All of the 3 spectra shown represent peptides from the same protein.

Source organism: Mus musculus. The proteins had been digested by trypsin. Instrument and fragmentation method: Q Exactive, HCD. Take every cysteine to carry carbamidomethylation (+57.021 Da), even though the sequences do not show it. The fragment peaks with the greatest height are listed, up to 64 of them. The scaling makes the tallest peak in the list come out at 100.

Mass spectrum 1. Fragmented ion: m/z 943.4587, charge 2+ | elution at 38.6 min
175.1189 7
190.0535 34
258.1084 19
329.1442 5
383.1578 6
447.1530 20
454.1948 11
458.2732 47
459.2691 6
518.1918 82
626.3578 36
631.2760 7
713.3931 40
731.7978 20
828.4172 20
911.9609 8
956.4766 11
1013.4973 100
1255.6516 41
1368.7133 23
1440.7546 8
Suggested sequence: (+42.01)-M(+15.99)EQALK(+114.04)GQDSPAPSVR, very strong
Peak assignments: 1013.50 y10; 518.19 b4; 458.27 y4; 1255.65 y11; 713.39 y7; 626.36 y6; 190.05 b1; 1368.71 y12; 447.15 b3; 828.42 y8; 258.11 internal EQ; 454.19 b4-CH4SO; 956.48 y9; 631.28 b5; 175.12 y1; 383.16 b3-CH4SO; 329.14 internal EQA

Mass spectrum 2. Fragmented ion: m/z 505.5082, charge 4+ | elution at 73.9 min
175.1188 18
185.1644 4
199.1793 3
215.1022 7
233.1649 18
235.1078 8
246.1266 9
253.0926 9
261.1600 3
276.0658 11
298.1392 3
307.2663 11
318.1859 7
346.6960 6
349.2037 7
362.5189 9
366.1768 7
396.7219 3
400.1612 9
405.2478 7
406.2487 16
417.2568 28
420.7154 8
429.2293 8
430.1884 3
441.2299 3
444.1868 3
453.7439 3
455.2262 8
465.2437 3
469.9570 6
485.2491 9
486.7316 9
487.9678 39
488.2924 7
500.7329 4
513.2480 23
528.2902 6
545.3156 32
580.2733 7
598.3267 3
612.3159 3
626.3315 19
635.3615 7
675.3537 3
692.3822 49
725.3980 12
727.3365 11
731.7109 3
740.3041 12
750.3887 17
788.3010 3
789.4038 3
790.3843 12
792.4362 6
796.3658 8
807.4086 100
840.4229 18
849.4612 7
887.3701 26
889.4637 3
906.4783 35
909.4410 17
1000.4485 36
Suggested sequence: LFDHIVDCIVDFQK(+114.04)R, very strong
Peak assignments: 807.41 y5; 692.38 y4; 1000.45 b8; 906.48 y6; 545.32 y3; 417.26 y2; 513.25 b4; 626.33 b5; 175.12 y1; 233.16 a2; 840.42 b7; 725.40 b6; 790.38 y5-NH3; 276.07 internal DC; 485.25 a4; 400.16 internal FDH; 253.09 internal DH; 420.72 b7^2; 215.10 internal VD; 366.18 internal DHI; 528.29 y3-NH3; 346.70 y4^2; 500.73 b8^2; 261.16 b2; 789.40 y5-H2O; 465.24 internal DHIV; 675.35 y4-NH3; 453.74 y6^2

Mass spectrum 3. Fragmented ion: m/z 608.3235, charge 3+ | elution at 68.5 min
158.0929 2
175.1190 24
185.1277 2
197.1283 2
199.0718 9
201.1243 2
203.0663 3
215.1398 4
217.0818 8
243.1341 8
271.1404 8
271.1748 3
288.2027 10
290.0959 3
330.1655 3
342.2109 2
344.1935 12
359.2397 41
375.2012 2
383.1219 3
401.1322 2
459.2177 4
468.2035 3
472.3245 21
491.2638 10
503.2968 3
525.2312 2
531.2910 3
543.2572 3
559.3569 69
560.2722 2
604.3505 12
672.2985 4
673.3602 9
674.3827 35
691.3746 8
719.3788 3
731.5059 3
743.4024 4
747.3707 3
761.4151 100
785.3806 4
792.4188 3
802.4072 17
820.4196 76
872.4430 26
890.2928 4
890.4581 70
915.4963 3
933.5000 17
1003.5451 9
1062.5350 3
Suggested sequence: TK(+114.04)FLSEIESDSLALR, very strong
Peak assignments: 761.42 y7; 820.42 b6; 890.46 y8; 559.36 y5; 359.24 y3; 674.38 y6; 872.44 y8-H2O; 175.12 y1; 472.32 y4; 802.41 b6-H2O; 933.50 b7; 604.35 b4; 344.19 b2; 288.20 y2; 491.26 b3; 199.07 internal SE-H2O; 1003.55 y9; 673.36 b5-H2O; 691.37 b5; 243.13 internal EI; 217.08 internal SE; 743.40 y7-H2O; 215.14 internal EI-CO; 203.07 internal SD; 271.17 y2-NH3; 503.30 internal K(+114.04)FL; 290.10 internal SDS; 915.50 b7-H2O; 330.17 internal LSE; 185.13 internal LA; 342.21 y3-NH3; 158.09 y1-NH3; 201.12 internal LS

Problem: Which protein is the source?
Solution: Hexokinase-3 (Hk3, Q3TRM8).

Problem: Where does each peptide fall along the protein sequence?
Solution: MEQALKGQDSPAPSVR (56-71), LFDHIVDCIVDFQKR (579-593), TKFLSEIESDSLALR (789-803).

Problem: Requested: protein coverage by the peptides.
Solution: The covered part amounts to 46 of 922 residues (5%).